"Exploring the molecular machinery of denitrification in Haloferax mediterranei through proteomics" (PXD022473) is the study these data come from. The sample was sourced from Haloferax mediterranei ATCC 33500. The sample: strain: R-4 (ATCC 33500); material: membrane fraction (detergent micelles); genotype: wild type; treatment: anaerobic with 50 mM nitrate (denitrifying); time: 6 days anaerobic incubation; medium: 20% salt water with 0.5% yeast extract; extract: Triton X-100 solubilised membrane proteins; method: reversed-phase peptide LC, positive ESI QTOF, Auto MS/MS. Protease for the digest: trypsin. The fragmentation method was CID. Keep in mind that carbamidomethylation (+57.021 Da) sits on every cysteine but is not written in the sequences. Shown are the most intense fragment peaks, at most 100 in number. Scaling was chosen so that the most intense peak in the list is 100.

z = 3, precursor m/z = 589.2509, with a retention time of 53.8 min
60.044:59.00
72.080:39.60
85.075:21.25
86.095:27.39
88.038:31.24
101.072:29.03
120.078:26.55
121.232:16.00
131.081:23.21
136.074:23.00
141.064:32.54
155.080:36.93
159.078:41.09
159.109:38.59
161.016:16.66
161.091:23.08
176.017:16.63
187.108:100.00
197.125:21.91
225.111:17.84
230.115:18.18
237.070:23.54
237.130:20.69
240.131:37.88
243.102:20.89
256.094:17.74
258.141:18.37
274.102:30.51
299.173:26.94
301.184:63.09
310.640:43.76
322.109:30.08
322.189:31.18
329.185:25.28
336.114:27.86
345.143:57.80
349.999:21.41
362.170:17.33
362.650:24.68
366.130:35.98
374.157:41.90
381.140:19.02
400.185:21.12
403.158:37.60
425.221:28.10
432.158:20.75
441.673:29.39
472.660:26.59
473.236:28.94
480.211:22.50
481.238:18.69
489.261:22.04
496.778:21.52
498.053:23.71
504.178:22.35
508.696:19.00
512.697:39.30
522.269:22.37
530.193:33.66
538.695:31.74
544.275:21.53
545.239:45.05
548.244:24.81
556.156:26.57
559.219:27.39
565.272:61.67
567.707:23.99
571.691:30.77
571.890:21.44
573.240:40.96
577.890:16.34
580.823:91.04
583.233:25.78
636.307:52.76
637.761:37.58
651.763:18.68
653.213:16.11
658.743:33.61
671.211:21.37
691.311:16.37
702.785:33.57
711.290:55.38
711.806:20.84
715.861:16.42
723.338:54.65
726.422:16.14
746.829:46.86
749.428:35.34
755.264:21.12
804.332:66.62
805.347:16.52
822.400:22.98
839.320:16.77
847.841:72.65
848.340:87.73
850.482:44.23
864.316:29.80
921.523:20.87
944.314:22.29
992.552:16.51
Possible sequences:
1) ASDAFEGEDVSANEFR, carrying a sodium ion in place of a proton (+21.982 Da) at an undetermined site [fairly confident]
Species: Haloferax mediterranei
Measured neutral mass: 1764.731 Da
Ion assignments: 60.044 (S immonium); 72.080 (V immonium); 88.038 (D immonium); 120.078 (F immonium); 131.081 (a2); 141.064 (b2-18); 159.078 (b2); 240.131 (VSA-18 internal); 256.094 (b3-18); 258.141 (VSA internal); 274.102 (b3); 322.189 (y2); 345.143 (b4); 362.170 (y6^2); 480.211 (y8^2); 548.244 (y4-17); 565.272 (y4); 573.240 (y10^2); 583.233 (precursor-18^3); 636.307 (y5); 637.761 (y11^2); 702.785 (y12-17^2); 711.290 (y12^2); 723.338 (y6); 746.829 (y13^2); 804.332 (y14^2); 822.400 (y7); 839.320 (y15-17^2); 847.841 (y15^2); 848.340 (y15^2 iso1); 944.314 (b9)